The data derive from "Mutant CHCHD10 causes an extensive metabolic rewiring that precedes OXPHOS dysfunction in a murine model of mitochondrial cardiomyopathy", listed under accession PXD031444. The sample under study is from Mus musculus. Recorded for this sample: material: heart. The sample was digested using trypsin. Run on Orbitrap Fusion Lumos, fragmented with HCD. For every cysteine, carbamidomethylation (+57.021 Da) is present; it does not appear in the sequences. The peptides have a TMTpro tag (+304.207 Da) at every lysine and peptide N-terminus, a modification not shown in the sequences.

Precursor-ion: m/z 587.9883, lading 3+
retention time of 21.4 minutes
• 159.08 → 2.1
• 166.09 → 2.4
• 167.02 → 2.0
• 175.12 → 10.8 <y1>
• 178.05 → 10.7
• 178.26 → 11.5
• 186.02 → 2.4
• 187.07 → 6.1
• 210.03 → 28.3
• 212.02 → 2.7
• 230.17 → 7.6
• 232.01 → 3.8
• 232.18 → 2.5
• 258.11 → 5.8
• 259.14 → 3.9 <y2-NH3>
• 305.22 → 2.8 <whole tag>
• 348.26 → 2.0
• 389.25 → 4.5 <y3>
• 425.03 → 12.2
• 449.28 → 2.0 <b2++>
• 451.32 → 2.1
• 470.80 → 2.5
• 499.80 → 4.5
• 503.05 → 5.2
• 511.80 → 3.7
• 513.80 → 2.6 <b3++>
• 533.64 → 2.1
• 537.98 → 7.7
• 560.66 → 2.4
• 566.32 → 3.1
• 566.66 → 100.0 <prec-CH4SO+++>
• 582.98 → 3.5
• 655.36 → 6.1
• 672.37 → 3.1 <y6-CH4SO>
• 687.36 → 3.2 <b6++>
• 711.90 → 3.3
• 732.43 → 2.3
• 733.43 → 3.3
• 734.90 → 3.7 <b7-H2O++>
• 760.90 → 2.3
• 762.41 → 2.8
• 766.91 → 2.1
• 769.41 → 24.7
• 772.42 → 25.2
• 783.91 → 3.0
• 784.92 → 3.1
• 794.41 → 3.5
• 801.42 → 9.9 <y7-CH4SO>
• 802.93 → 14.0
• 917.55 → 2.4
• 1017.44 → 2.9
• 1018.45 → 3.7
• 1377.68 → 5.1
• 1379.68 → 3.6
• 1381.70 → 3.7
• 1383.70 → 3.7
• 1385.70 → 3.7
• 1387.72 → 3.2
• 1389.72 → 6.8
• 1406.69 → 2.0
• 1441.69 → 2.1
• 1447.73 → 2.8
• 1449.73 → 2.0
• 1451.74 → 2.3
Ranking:
  CKEM[Oxidation]AELTR (strong, 90%)
Modified residues: oxidation on M4; Calculated monoisotopic mass: 1760.9410 Da; Mass error: +1.2 ppm; Explained intensity: 34%; From protein: Spectrin beta chain, non-erythrocytic 1 (Sptbn1, Q62261); Measured neutral mass: 1760.943 Da